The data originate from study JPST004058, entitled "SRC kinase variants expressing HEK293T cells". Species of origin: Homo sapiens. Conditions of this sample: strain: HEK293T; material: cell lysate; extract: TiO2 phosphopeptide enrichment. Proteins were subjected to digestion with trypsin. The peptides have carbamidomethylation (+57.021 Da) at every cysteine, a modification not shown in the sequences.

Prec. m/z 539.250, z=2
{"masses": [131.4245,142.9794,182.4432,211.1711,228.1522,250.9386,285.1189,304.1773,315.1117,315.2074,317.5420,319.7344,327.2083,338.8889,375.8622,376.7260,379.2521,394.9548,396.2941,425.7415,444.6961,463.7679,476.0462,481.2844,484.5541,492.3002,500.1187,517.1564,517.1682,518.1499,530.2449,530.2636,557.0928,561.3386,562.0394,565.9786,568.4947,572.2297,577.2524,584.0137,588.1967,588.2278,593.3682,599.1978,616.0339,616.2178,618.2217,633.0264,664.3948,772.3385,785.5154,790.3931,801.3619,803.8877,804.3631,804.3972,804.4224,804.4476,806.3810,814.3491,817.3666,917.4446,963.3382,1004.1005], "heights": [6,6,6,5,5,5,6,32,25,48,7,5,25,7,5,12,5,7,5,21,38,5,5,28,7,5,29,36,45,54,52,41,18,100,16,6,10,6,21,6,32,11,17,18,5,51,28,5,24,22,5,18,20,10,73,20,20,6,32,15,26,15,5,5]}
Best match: CLY[+79.9663]VFPAK
Reliability: 0.95
Other possibilities: none in contention
PTMs: phosphorylation on Y3
Formula: C48H73N10O14PS
Theoretical neutral mass: 1076.4766 Da
Explained intensity: 31%
Bond coverage: 5 of 7
Protein: (E3-independent) E2 ubiquitin-conjugating enzyme (UBE2O, Q9C0C9)
Organism: Homo sapiens
Order not fixed by the main ion series: P6-K8
Labelled peaks: 561.3386 -> y5+, 804.3631 -> y6+, 530.2449 -> prec-H2O++, 616.2178 -> b4+, 315.2074 -> y3+, 517.1564 -> b3+, 917.4446 -> y7+, 588.2278 -> a4+